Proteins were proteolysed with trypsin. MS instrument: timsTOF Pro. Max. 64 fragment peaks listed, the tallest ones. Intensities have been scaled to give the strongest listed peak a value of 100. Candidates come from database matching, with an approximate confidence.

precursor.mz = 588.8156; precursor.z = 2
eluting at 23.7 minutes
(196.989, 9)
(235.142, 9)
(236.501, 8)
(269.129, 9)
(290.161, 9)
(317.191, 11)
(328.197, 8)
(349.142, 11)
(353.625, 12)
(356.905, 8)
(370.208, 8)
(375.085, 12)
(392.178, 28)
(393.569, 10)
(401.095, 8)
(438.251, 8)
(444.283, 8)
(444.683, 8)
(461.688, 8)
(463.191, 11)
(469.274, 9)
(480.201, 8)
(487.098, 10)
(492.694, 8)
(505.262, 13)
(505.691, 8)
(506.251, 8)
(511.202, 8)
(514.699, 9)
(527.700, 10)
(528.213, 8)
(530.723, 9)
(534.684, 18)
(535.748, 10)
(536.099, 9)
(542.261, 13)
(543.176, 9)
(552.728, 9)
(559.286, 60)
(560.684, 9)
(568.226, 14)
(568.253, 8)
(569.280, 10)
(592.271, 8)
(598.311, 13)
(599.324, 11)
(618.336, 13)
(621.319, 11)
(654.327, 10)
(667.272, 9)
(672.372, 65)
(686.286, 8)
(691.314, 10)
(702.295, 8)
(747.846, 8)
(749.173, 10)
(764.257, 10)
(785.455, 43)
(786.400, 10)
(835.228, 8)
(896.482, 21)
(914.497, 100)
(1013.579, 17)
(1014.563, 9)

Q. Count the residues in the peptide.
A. 10 residues.

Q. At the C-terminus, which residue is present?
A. R = arginine.

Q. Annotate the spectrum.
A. 317.191: y(3); 559.286: y(5); 672.372: y(6); 785.455: y(7); 914.497: y(8); 392.178: b(3); 505.262: b(4); 542.261: y(5)-NH3; 896.482: y(8)-H2O; 235.142: a(2); 469.274: internal-LINQ

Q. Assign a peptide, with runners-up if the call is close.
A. YVELINQAAR (confident)

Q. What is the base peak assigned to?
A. m/z 914.497 is due to y(8), that is, the last 8 residues (ELINQAAR), charge 1+.

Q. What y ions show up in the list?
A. y3, y5, y6, y7 and y8.

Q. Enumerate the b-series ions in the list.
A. b3 and b4.

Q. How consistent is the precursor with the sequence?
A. Taking 588.8222 as the calculated m/z, the error equals -11.2 ppm.